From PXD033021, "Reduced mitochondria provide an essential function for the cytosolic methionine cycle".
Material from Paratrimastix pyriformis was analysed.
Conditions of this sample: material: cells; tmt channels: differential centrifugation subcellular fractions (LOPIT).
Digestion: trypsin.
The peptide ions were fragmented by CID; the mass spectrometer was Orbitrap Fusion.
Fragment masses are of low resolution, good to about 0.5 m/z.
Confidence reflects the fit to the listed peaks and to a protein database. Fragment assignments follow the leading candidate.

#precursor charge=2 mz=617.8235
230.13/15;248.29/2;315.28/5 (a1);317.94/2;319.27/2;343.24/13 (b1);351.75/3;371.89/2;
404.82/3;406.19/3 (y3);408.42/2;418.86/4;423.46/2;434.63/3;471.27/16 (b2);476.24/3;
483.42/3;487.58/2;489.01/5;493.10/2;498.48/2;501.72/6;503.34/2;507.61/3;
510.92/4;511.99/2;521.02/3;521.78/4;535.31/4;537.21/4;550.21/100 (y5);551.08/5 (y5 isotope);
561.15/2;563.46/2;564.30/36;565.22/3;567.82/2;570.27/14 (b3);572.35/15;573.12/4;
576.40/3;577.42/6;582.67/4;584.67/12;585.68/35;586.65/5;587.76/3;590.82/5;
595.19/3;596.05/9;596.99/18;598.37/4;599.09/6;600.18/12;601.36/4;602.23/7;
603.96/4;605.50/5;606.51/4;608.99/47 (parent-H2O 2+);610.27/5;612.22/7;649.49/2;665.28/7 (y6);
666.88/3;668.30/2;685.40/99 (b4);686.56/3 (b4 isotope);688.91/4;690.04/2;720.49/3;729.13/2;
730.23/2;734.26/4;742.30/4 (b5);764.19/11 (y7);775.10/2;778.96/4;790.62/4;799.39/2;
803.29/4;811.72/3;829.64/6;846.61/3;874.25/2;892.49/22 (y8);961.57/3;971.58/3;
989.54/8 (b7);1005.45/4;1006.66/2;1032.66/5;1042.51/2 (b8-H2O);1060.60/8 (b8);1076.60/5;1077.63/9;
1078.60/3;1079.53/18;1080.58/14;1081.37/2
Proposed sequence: [TMT6plex]-LQVN[Deamidated]GSC[Carbamidomethyl]AR
Probability: 99%
Also possible: none found
Modified residues: a TMT 6/10/11-plex tag on the N-terminus, deamidation on N4 and carbamidomethylation on C7 | Chemical formula: C47[13C]4H88N15[15N]O17S | Theoretical neutral mass: 1233.6339 Da | Share of listed intensity explained: 46% | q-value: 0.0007 | Organism: Paratrimastix pyriformis | Measured neutral mass: 1233.632 Da | Order not fixed by the main ion series: none